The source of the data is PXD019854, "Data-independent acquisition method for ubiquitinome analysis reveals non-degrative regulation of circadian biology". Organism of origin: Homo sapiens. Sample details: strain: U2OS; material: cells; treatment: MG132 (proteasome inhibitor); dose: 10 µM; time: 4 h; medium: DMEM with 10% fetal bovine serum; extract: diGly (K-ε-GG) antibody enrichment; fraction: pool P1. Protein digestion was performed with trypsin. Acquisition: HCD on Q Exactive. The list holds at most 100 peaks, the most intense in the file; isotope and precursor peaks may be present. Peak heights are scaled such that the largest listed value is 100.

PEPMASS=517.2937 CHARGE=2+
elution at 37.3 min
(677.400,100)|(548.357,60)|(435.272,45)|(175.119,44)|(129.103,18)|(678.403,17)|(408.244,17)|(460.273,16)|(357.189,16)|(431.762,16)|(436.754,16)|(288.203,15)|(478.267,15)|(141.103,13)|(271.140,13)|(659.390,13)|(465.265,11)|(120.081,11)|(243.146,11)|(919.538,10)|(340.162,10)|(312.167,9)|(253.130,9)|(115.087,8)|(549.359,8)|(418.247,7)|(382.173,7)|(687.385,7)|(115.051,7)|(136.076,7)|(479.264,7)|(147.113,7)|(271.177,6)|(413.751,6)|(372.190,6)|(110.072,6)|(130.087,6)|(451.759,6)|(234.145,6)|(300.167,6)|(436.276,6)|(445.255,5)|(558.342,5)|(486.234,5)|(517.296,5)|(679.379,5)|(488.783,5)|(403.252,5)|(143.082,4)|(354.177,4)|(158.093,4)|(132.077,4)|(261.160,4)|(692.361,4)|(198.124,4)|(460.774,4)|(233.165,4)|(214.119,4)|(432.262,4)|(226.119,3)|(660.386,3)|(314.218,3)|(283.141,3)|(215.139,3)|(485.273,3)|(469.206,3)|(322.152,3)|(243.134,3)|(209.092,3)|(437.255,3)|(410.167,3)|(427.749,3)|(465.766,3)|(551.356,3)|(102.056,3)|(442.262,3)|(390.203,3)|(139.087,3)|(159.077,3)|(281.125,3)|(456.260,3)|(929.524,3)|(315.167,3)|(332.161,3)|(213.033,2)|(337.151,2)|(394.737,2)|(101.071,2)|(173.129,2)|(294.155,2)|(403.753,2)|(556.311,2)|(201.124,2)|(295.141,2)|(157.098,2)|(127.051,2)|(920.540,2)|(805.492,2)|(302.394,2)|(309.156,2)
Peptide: NK(+114.04)EIFLR
Match probability: 0.99
Alternative assignments: none found
Mods: a diglycine remnant of ubiquitin on K2 | Chemical formula: C46H76N14O13 | Calculated mass: 1032.5716 Da | Explained intensity: 55% | Cleavages seen: 6 of 6 | Precursor neutral mass: 1032.573 Da
Annotation: imm. E at 102.056; imm. F at 120.081; y1-NH3 at 158.093; y1 at 175.119; int EI-CO at 215.139; int IF-CO at 233.165; int EI at 243.134; int IF at 261.160; y2-NH3 at 271.177; y2 at 288.203; b2-NH3 at 340.162; int K(+114.04)E-H2O at 354.177; b2 at 357.189; int K(+114.04)E at 372.190; int EIF at 390.203; y3-NH3 at 418.247; y3 at 435.272; y3 isotope at 436.276; y6-NH3 2+ at 451.759; y6 2+ at 460.273; y6 2+ isotope at 460.774; b3-NH3 at 469.206; int K(+114.04)EI at 485.273; b3 at 486.234; p 2+ at 517.296; y4 at 548.357; y4 isotope at 549.359; y5-H2O at 659.390; y5 at 677.400; y5 isotope at 678.403; y6 at 919.538; y6 isotope at 920.540